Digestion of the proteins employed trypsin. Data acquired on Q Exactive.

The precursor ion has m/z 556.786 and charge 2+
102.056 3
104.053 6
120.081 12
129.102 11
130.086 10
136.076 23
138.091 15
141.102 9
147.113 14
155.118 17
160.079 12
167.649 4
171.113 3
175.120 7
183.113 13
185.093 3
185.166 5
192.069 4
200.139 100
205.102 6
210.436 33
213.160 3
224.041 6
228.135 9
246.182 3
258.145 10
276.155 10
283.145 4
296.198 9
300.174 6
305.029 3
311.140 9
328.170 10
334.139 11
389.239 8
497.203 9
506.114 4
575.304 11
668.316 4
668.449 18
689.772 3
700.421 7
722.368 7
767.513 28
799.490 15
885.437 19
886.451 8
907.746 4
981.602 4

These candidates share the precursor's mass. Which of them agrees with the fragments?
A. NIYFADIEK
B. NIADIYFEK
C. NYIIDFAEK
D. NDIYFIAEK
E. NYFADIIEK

A fits best.

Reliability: almost certain
Fragment annotation:
m/z 200.139: a2
m/z 136.076: imm Y
m/z 885.437: y7
m/z 147.113: y1
m/z 120.081: imm F
m/z 129.102: y1-H2O
m/z 575.304: y5
m/z 334.139: FAD internal
m/z 130.086: y1-NH3
m/z 258.145: y2-H2O
m/z 276.155: y2
m/z 311.140: YF internal
m/z 497.203: YFAD internal
m/z 228.135: b2
m/z 389.239: y3
m/z 722.368: y6
m/z 283.145: YF-CO internal
m/z 102.056: imm E